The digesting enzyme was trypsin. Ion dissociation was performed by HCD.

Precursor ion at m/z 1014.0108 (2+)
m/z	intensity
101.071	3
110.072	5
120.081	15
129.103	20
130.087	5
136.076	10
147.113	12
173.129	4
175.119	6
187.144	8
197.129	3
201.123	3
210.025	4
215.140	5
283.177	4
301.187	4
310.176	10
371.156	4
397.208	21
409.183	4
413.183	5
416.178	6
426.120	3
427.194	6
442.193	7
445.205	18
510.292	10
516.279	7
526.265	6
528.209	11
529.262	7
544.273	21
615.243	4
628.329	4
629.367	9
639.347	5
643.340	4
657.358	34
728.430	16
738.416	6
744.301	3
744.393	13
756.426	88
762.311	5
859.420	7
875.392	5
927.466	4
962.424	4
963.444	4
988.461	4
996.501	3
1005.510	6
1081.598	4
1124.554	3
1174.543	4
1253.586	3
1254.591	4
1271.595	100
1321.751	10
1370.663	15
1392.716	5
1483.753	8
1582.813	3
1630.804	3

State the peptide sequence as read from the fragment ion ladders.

Given a precursor m/z of 1014.0108 and a charge of 2+, the neutral mass equals 2026.007 Da.

y ions, from the C-terminus, starting at water plus a proton (19.018):
y1 147.113: +128.095 = K
y2 310.176: +163.063 = Y
y3 397.208: +87.032 = S
y4 510.292: +113.084 = L/I
y6 744.393: +234.101 = a gap, perhaps A + Y, or F + S, or H + P
y7 859.420: +115.027 = D
y8 988.461: +129.041 = E
y9 1174.543: +186.082 = W
y10 1271.595: +97.052 = P
y12 1483.753: +212.158 = a gap, perhaps L/I + V
y13 1582.813: +99.060 = V
Remainder from the last y ion to MH+: 444.20 = a gap (residues unknown)

b series read N-terminus first; origin at a proton (1.007):
b(n) 445.205: +444.198 = a gap (residues unknown)
b(n) 544.273: +99.068 = V
b(n) 657.358: +113.085 = L/I
b(n) 756.426: +99.068 = V
b(n) 1370.663: +614.237 = a gap (residues unknown)
b(n) 1630.804: +260.141 = a gap, perhaps F + L/I
How far from the last b ion to MH+ minus water? 378.20 = a gap (residues unknown)

Given the precursor mass, the b ion at 1370.663 and the y ion at 744.393 break bonds that are 87.03 apart: S
Given the precursor mass, the b ion at 1370.663 and the y ion at 510.292 break bonds that are 147.07 apart: F

Partial sequence: [gap 444.198]VLVPWEDSFLSYK. I and L are not distinguished.

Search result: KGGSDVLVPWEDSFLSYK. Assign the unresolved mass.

KGGSD accounts for the 444.198 gap (calc. 444.197).
Peptide mass: 2026.005 Da (calculated).

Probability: 99%
What each peak is:
  147.113 y_1
  310.176 y_2
  397.208 y_3
  510.292 y_4
  744.393 y_6
  859.420 y_7
  988.461 y_8
  1174.543 y_9
  1271.595 y_10
  1483.753 y_12
  1582.813 y_13
  445.205 b_5
  544.273 b_6
  657.358 b_7
  756.426 b_8
  1370.663 b_13
  1630.804 b_15
  129.103 y_1-H2O
  130.087 y_1-NH3
  1253.586 y_10-H2O
  427.194 b_5-H2O
  526.265 b_6-H2O
  639.347 b_7-H2O
  738.416 b_8-H2O
  516.279 a_6
  629.367 a_7
  728.430 a_8
  173.129 internal LS-CO
  197.129 internal VP
  201.123 internal LS
  413.183 internal PWE
  528.209 internal PWED
  615.243 internal PWEDS
  762.311 internal PWEDSF
  120.081 immonium F
  136.076 immonium Y
  1254.591 y_10-H2O isotope